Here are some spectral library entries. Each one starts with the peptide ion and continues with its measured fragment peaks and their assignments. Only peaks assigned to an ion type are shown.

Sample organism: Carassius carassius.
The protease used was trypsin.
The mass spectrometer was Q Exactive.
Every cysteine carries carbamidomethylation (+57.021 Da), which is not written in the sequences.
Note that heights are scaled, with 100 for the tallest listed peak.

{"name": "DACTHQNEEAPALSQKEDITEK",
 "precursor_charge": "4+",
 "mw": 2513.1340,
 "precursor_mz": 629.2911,
 "MZ": [159.0763, 169.0969, 187.0714, 239.1133, 240.1334, 258.1440, 276.1556, 282.1809, 347.1013, 377.2029, 478.6799, 490.2862, 527.1994, 595.8161, 605.3148, 670.8566, 671.3451, 734.3575, 770.8981, 776.6981, 827.3057, 844.4258, 862.4534, 901.4432, 956.3510, 990.5051, 1077.5436, 1085.3965, 1156.4301, 1190.6155, 1261.6609, 1358.7119, 1429.7504, 1558.8020, 2066.9907, 2150.0256, 2168.0649, 2311.0767, 2328.0737],
 "abundance": [18, 5, 8, 3, 2, 3, 3, 2, 3, 4, 3, 6, 2, 6, 4, 2, 3, 7, 2, 3, 3, 2, 9, 4, 3, 3, 25, 2, 4, 4, 10, 100, 24, 18, 13, 3, 11, 18, 58],
 "annotation": ["a2", "int(AP)", "b2", "int(TH)", "int(APA)", "y2-H2O", "y2", "int(PAL)", "b3", "y3", "b8++", "y4", "int(CTHQ)", "y10++", "y5", "y12-H2O++", "y12-NH3++", "y6", "y14-H2O++", "y20+++", "b7", "y15++", "y7", "y16++", "b8", "y8", "y9", "b9", "b10", "y10", "y11", "y12", "y13", "y14", "y18", "y19-H2O", "y19", "y20-NH3", "y20"]}
Probability: 99%